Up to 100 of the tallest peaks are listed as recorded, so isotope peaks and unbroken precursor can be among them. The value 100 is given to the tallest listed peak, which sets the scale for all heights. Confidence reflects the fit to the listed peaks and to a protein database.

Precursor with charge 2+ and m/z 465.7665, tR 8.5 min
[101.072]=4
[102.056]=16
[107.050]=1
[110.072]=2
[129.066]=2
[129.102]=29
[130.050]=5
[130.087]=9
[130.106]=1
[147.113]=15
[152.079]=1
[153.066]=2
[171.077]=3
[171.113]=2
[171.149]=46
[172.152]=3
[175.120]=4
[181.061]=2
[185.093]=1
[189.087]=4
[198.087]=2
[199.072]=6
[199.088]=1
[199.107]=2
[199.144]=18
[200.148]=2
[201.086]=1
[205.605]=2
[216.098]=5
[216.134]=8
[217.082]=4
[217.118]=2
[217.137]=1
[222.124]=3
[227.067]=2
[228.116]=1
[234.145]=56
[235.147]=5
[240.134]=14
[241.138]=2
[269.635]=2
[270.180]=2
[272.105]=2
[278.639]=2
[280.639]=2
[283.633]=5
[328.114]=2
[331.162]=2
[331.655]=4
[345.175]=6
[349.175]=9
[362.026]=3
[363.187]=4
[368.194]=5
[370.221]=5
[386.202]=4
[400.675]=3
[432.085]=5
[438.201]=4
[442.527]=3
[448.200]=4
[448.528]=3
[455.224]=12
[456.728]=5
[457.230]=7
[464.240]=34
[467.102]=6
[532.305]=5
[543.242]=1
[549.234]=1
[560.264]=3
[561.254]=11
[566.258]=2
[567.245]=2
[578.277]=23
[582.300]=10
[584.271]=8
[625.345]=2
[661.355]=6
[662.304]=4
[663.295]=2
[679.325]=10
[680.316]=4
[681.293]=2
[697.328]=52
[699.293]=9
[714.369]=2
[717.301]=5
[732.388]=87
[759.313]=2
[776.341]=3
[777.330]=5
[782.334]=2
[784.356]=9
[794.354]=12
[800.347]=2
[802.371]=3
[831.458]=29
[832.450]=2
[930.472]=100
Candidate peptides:
1. VVAEKQEK | 99%
Elemental formula: C40H71N11O14; Calculated mass: 929.5182 Da; Precursor mass error: +0.3 ppm; Share of listed intensity explained: 32%; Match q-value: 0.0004
Fragment matches: 101.072 imm(Q), 102.056 imm(E), 129.102 y1-H2O+, 130.087 y1-NH3+, 130.106 y1-H2O+ M+1, 147.113 y1+, 171.149 a2+, 172.152 a2+ M+1, 199.144 b2+, 200.148 b2+ M+1, 270.180 b3+, 386.202 y3-H2O+, 532.305 y4+, 661.355 y5+, 732.388 y6+, 831.458 y7+
Looks chimeric with: EKQSEDTNTESK/3 at m/z 465.88, with 234.145 y2+, 363.187 y3+, 578.277 y5+, 679.325 y6+, 717.301 b6+, 794.354 y7+

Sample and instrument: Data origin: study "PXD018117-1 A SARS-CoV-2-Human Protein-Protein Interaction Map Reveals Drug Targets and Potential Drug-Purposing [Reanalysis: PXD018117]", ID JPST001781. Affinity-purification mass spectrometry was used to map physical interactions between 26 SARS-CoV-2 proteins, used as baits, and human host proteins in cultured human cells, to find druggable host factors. The protease used was trypsin. Note that the instrument was Q Exactive Plus.